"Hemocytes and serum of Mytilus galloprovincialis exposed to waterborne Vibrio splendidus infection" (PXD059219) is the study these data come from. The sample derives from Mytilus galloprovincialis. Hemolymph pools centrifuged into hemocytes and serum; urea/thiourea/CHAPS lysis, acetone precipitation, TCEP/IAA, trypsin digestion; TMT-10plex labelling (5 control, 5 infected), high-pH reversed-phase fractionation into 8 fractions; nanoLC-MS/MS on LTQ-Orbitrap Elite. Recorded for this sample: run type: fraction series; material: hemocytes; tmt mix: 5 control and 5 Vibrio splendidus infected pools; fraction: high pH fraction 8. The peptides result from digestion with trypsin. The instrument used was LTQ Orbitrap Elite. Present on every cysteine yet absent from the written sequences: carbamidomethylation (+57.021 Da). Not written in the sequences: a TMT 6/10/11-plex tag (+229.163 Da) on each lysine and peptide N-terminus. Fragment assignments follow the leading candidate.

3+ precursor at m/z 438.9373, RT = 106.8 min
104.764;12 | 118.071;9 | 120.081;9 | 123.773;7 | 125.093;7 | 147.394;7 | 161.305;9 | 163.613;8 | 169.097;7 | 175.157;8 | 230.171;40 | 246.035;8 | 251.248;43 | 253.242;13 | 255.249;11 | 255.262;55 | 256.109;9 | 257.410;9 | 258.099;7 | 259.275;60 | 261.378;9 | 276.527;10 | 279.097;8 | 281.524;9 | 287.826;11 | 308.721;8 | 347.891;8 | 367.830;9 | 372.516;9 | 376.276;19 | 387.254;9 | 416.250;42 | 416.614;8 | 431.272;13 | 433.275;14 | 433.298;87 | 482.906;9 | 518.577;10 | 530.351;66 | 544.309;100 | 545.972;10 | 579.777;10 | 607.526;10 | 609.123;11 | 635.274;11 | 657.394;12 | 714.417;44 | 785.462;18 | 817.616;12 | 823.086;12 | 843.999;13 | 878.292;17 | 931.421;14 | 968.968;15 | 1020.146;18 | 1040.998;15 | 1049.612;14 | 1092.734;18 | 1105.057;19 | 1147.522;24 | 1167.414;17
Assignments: b2 (544.309), y2 (433.298), y3 (530.351), b4 (714.417), b1 (416.250), cleaved tag (230.171), y1 (376.276), b3 (657.394)
Proposed peptide: WQIGAPGK (confident, 99%)
Modified residues: only the fixed ones
Error: +3.0 ppm
Intensity explained: 36%
Cleavages seen: 7 of 7
Precursor neutral mass: 1313.790 Da